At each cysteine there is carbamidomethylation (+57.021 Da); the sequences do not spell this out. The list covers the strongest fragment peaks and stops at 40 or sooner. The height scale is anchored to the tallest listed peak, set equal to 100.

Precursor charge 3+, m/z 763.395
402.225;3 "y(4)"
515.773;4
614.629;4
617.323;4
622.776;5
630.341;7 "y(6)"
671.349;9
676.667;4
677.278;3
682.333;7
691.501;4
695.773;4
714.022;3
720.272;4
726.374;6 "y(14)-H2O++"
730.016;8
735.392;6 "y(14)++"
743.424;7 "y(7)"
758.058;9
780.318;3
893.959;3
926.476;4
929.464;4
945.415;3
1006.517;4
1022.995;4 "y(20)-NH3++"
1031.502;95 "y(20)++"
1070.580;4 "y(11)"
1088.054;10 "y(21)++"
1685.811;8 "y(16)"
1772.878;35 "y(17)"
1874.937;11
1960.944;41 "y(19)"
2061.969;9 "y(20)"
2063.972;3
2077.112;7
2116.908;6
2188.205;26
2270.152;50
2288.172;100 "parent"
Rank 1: LLTSTSESYVHGGNVLIDPSAK (probable)
Formula: C100H162N26O35
Calculated monoisotopic mass: 2287.1696 Da
Backbone bonds with an ion: 10 of 21
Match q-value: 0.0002
From protein: Mannose-1-phosphate guanyltransferase (PDIGIT_LOCUS3716, A0A9W4UAH5)
Species: Periconia digitata
Observed mass: 2287.163 Da
Stretches of unproven order: S4-T5, E7-S8, Y9-H11, G12-V15, I17-D18, P19-K22

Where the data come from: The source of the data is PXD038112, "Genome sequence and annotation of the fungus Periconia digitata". Taxonomy: Periconia digitata. The sample: strain: Y3 (CNCM I-4278); material: mycelium. The proteins underwent trypsin digestion. Acquisition was done on timsTOF Pro.